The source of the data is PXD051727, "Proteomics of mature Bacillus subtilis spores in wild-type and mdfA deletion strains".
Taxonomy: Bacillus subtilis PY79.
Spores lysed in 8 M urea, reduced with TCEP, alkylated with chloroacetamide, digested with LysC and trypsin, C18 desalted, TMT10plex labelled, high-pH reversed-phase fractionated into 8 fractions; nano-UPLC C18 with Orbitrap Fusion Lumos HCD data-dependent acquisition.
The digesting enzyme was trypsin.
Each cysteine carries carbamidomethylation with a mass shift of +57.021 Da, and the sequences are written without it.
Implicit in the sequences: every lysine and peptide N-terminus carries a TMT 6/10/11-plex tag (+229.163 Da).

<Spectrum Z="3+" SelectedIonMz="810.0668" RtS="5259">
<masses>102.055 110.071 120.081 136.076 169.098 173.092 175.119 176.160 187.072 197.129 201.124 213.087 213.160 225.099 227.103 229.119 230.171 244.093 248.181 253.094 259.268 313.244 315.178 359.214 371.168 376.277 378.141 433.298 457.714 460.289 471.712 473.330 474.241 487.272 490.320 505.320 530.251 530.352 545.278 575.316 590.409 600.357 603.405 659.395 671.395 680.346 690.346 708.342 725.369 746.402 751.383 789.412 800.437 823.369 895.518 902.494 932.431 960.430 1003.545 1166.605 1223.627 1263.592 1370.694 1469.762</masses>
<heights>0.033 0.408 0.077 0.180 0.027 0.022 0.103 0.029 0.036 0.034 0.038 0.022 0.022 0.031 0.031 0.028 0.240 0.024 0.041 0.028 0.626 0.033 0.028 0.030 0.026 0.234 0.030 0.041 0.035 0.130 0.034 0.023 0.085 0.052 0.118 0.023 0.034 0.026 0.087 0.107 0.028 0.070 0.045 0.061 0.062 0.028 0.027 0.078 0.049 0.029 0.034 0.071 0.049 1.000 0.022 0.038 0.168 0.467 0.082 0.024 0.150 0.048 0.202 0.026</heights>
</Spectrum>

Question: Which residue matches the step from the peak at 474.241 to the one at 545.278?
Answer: A difference of 71.037 is observed; it matches alanine (A), residue mass 71.037.

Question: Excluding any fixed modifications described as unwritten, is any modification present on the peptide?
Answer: No modification to report.

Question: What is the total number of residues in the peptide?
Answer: 19 residues.

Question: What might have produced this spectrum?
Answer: EDAYDHVFGYTIVNDITAR
Chance of being right: 0.90

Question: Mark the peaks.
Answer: 175.119 y(1), 460.289 y(4), 575.316 y(5), 359.214 b(1), 474.241 b(2), 545.278 b(3), 708.342 b(4), 823.369 b(5), 960.430 b(6), 530.251 b(7)++, 1263.592 b(9), 471.712 b(6)-H2O++, 680.346 a(4), 932.431 a(6), 173.092 TA internal, 187.072 DA internal, 201.124 DI-CO internal, 213.160 IV internal, 225.099 DH-CO internal, 229.119 DI internal, 253.094 DH internal, 102.055 imm E, 110.071 imm H, 120.081 imm F, 136.076 imm Y, 230.171 tag ion